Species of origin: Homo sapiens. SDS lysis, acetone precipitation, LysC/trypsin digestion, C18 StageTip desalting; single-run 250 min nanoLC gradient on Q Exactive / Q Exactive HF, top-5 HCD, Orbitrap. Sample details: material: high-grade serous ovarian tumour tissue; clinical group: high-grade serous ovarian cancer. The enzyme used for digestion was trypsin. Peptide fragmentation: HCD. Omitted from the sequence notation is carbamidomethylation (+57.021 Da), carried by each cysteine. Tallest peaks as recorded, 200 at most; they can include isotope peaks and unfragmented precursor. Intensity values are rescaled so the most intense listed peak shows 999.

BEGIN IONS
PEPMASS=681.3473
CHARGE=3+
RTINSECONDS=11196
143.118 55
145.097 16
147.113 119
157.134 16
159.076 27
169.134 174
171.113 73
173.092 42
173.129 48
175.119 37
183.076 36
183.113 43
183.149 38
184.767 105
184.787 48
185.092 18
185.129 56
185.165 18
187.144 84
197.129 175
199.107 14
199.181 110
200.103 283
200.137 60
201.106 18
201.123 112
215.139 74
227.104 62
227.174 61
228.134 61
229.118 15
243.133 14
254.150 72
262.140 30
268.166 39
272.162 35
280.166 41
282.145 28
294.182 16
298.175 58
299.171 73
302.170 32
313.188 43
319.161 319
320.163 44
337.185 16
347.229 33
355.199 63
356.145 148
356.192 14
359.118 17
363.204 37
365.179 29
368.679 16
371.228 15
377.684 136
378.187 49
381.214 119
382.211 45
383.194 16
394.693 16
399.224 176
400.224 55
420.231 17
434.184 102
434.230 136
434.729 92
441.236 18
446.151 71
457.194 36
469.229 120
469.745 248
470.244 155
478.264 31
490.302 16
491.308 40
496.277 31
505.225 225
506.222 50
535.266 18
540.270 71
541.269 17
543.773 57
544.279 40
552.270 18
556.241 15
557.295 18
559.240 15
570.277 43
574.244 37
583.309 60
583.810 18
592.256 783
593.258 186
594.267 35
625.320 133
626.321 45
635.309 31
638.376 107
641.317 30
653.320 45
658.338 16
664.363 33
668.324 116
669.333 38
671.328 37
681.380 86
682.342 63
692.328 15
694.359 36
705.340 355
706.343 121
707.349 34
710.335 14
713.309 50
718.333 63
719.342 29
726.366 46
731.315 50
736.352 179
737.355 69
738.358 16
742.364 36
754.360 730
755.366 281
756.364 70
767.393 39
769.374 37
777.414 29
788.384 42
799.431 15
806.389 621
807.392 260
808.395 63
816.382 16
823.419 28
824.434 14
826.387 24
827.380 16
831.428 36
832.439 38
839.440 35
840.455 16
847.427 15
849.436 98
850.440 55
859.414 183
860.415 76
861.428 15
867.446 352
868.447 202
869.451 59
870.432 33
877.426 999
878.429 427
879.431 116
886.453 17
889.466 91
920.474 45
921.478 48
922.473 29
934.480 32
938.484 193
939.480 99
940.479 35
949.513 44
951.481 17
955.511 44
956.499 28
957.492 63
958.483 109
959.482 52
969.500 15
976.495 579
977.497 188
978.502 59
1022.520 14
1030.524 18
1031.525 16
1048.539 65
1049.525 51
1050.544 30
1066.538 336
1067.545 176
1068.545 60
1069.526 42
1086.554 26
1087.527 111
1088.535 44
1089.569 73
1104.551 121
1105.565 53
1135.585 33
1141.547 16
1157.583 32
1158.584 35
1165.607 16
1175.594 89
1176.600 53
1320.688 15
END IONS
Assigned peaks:
y1+ +K	147.113
y2+ +D	262.140
y3+ +G	319.161
y4+ +N[Deamidated]	434.184
y5+ +A	505.225
y6+ +S	592.256
y7+ +I	705.340
y8+ +T	806.389
y9+ +A	877.426
y10+ +V	976.495
y11+ +Q	1104.551
y12+ +A	1175.594
b2+ +PV	197.129
b3+ +T	298.175
b4+ +T	399.224
b5+ +P	496.277
b6+ +E	625.320
b7+ +E	754.360
b8+ +I	867.446
b9+ +A	938.484
b10+ +Q	1066.538
b11+ +V	1165.607
y6-H2O+	574.244
y8-H2O+	788.384
y8-H2O++	394.693
y9-H2O+	859.414
y10-H2O+	958.483
y11-NH3+	1087.527
y11-H2O++	543.773
y12-H2O+	1157.583
b3-H2O+	280.166
b4-H2O+	381.214
b5-H2O+	478.264
b7-H2O+	736.352
b8-H2O+	849.436
b9-H2O+	920.474
b10-H2O+	1048.539
a2+	169.134
a4+	371.228
a7+	726.366
VA-CO internal	143.118
AT-CO internal	145.097
IA-CO internal	157.134
SA internal	159.076
VA internal	171.113
AT internal	173.092
VT-CO internal	173.129
VT-H2O internal	183.113
IA internal	185.129
TI-CO internal	187.144
TP internal	199.107
AQ internal	200.103
VT internal	201.123
TI internal	215.139
PE internal	227.104
QV internal	228.134
EI internal	243.133
VAT-H2O internal	254.150
VAT internal	272.162
AQV internal	299.171
VTT internal	302.170
IAQ internal	313.188
PEE internal	356.145
AN[Deamidated]GD internal	359.118
TPEE internal	457.194
PEEI internal	469.229
PEEIA internal	540.270
PEEIAQ internal	668.324
AQ internal isotope	201.106
y3+ isotope	320.163
b4+ isotope	400.224
PEEIA internal isotope	541.269
y11-H2O++ isotope	544.279
y6+ isotope	593.258
y6+ 2nd isotope	594.267
b6+ isotope	626.321
PEEIAQ internal isotope	669.333
y7+ isotope	706.343
y7+ 2nd isotope	707.349
b7-H2O+ isotope	737.355
b7-H2O+ 2nd isotope	738.358
b7+ isotope	755.366
b7+ 2nd isotope	756.364
y8+ isotope	807.392
y8+ 2nd isotope	808.395
b8-H2O+ isotope	850.440
y9-H2O+ isotope	860.415
b8+ isotope	868.447
b8+ 2nd isotope	869.451
y9+ isotope	878.429
y9+ 2nd isotope	879.431
b9-H2O+ isotope	921.478
b9+ isotope	939.480
b9+ 2nd isotope	940.479
y10-H2O+ isotope	959.482
y10+ isotope	977.497
y10+ 2nd isotope	978.502
b10+ isotope	1067.545
b10+ 2nd isotope	1068.545
y11-NH3+ isotope	1088.535
y12-H2O+ isotope	1158.584
y12+ isotope	1176.600
Peptide: PVTTPEEIAQVATISAN[Deamidated]GDK
Reliability: confident
Chemical formula: C87H144N22O34
Calculated monoisotopic mass: 2041.0215 Da
Precursor error: -0.7 ppm
Share of listed intensity explained: 76%
Bonds covered: 18 of 19
From protein: 60 kDa heat shock protein, mitochondrial (HSPD1, P10809)
Measured neutral mass: 2041.020 Da